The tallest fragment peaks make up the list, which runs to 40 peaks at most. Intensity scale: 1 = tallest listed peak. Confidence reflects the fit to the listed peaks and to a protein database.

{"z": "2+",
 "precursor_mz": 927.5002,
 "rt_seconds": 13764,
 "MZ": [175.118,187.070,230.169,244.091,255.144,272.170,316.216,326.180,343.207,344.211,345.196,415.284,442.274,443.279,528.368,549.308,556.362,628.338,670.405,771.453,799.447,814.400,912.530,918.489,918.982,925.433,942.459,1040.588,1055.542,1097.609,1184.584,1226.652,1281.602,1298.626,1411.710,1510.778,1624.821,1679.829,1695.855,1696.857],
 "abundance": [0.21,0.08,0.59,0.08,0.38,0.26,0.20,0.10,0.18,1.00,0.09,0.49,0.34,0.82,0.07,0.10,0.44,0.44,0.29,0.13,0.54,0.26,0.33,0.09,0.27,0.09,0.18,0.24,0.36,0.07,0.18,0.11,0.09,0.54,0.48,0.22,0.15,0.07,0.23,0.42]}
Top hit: (+229.16)-NVINELQGEGEVAPR
Conf.: almost certain, 99%
Mods: a TMT 6/10/11-plex tag on the N-terminus
Theoretical neutral mass: 1852.9846 Da
Precursor error: +0.7 ppm
Matched intensity: 91%
Bond coverage: 13 of 14
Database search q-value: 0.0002
Measured neutral mass: 1852.986 Da
Residues the ladder does not order: G10-E11
Explained peaks:
175.118 y1
187.070 int(GE)
230.169 whole tag
244.091 int(NE)
255.144 y2-NH3
272.170 y2
316.216 a1
326.180 y3-NH3
343.207 y3
344.211 b1
415.284 a2
442.274 y4
443.279 b2
528.368 a3
556.362 b3
628.338 y6
670.405 b4
771.453 a5
799.447 b5
814.400 y8
912.530 b6
918.489 prec-H2O^2
918.982 prec-NH3^2
925.433 y9-NH3
942.459 y9
1040.588 b7
1055.542 y10
1097.609 b8
1184.584 y11
1226.652 b9
1281.602 y12-NH3
1298.626 y12
1411.710 y13
1510.778 y14

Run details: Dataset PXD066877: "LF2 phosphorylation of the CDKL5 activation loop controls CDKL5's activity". The specimen is from Chlamydomonas reinhardtii. Conditions of this sample: method: TMT 6-plex, Q Exactive Plus. Proteolytic enzyme: trypsin. Note that fragmentation was by HCD.